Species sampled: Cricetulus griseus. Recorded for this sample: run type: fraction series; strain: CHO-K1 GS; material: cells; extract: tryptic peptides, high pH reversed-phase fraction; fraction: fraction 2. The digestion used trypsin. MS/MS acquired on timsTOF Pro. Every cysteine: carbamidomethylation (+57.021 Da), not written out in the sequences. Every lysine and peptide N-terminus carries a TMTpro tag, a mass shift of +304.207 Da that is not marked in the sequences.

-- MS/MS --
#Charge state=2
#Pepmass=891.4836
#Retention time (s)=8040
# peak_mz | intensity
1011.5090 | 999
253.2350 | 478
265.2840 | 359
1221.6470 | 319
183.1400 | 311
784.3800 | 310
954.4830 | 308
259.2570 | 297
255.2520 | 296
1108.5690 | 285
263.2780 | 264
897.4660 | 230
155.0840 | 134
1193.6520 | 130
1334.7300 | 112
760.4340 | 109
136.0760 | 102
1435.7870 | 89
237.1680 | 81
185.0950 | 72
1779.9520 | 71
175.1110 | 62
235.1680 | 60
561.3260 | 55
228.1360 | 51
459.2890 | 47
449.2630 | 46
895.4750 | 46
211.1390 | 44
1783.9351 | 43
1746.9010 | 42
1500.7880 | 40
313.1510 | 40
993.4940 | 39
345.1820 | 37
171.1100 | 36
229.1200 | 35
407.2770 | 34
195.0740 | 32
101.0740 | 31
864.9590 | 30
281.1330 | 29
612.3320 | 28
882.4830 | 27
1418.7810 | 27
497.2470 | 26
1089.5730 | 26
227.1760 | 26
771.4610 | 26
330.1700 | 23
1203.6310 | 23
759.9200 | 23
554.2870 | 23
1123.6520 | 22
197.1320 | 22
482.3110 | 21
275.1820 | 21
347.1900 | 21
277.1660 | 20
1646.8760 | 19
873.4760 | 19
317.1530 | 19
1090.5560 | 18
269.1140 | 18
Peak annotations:
y3	347.19
y5	561.33
y7	771.46
b3	612.33
b5	784.38
b6	897.47
b7	954.48
b8	1011.51
b9	1108.57
b10	1221.65
b11	1334.73
b12	1435.79
y2-18	228.14
y2-17	229.12
y3-17	330.17
b8-18	993.49
b9-18	1090.56
b10-18	1203.63
b14-18	1646.88
a10	1193.65
prec-18(2+)	882.48
int. II	227.18
imm Y	136.08
Candidate sequences:
  GSYGDLGGPIITTQV (confidence 99%)
Precursor mass error: -0.3 ppm
Bond coverage: 9 of 14
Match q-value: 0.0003
Peptide ends: one end was not made by the enzyme
Residues whose order the peaks leave open: G1-Y3, G4-D5, T13-V15